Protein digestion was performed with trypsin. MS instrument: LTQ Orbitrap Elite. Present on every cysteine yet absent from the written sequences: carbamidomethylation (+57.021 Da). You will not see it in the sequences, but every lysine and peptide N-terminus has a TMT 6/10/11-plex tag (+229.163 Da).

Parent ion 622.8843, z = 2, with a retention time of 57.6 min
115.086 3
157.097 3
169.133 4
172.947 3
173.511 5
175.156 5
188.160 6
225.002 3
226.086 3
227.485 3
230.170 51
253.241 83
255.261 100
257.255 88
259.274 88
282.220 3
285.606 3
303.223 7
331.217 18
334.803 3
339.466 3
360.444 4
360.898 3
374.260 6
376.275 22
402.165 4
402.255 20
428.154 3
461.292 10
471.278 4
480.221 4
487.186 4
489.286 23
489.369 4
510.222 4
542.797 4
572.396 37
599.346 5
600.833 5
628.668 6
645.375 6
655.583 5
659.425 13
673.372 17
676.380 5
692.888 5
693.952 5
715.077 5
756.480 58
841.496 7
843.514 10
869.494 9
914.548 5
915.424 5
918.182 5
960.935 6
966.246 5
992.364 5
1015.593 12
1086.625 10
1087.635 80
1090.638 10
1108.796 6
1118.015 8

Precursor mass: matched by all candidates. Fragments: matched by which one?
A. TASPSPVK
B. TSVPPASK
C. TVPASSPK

A, sequence TASPSPVK. Matched b and y fragment ions: 11 for A, 4 for B and 4 for C.

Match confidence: secure, 99%
Annotation: 756.48 = y5 | 230.17 = intact tag | 572.40 = y3 | 489.29 = b3 | 376.28 = y1 | 402.26 = b2 | 331.22 = b1 | 673.37 = b5 | 659.43 = y4 | 461.29 = a3 | 843.51 = y6 | 869.49 = b7 | 303.22 = a1 | 841.50 = a7 | 374.26 = a2 | 645.38 = a5 | 914.55 = y7 | 471.28 = b3-H2O